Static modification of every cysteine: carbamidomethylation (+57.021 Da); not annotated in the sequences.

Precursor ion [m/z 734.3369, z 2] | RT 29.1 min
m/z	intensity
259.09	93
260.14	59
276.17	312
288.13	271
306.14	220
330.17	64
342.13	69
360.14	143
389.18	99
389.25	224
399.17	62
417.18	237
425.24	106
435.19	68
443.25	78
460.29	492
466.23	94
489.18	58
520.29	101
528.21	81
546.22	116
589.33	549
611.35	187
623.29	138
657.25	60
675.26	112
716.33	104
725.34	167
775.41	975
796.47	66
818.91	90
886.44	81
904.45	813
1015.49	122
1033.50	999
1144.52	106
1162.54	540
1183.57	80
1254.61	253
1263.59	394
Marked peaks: y8 at 1033.50, y6 at 775.41, y7 at 904.45, y5 at 589.33, y9 at 1162.54, y4 at 460.29, y10 at 1263.59, y2 at 276.17, b3-H2O at 288.13, b4-H2O at 417.18, y3 at 389.25, b3 at 306.14, prec-H2O++ at 725.34, int(TEE) at 360.14, y10-H2O++ at 623.29, y8-H2O at 1015.49, b5-H2O at 546.22, b6-H2O at 675.26, y9-H2O at 1144.52, int(EE) at 259.09, y7-H2O at 886.44, int(TEE-H2O) at 342.13, b4 at 435.19
Rank 1: GFTEEEWEALTR, 90%
Modifications: none
Theoretical neutral mass: 1466.6678 Da
Error: -5.8 ppm
Bonds covered: 9 of 11
Observed mass: 1466.659 Da

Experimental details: Source organism: Myxococcus xanthus DK 1622. Experimental condition: strain: DK1622 background; material: cells. The enzyme used for digestion was trypsin. The mass spectrometer used was Orbitrap Exploris 480, with HCD as the fragmentation method.